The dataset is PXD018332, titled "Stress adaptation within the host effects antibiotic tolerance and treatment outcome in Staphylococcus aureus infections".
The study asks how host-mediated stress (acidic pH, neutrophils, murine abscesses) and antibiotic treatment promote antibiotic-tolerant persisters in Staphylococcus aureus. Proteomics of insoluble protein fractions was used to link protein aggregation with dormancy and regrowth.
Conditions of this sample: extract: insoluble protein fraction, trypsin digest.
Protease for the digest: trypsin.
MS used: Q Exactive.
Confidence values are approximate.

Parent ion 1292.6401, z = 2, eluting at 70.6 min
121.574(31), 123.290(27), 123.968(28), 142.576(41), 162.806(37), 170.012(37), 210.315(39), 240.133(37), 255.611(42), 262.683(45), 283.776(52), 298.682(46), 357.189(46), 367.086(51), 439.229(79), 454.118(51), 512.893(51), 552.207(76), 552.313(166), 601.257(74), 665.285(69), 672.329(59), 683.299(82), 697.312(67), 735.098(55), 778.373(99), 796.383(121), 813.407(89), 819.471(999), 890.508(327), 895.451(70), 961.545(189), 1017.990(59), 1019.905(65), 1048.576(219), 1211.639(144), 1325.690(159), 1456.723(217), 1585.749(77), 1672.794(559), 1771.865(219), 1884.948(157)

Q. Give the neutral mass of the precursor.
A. From (m/z − 1.00728) × 2 we get 2583.266 Da.

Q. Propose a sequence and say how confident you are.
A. VNNDGSILVSEMNYSAAPGILTYR 0.99

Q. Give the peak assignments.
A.
* 439.229 = y3
* 552.313 = y4
* 819.471 = y7
* 890.508 = y8
* 961.545 = y9
* 1048.576 = y10
* 1211.639 = y11
* 1325.690 = y12
* 1456.723 = y13
* 1672.794 = y15
* 1771.865 = y16
* 1884.948 = y17
* 813.407 = b8
* 683.299 = b7-17
* 796.383 = b8-17
* 895.451 = b9-17
* 240.133 = internal-AAP

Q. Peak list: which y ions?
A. y3, y4, y7, y8, y9, y10, y11, y12, y13, y15, y16 and y17.

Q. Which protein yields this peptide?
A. N-acetylmuramoyl-L-alanine amidase sle1 (sle1, P0C1U7), residues 297 to 320 (other genes whose proteins hold it: 5).

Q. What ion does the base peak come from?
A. m/z 819.471, ion y7, the last 7 residues (PGILTYR), charge 1+.

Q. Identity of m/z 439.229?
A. The ion y3 gives the peak at m/z 439.229; it corresponds to the last 3 residues (TYR), charge 1+.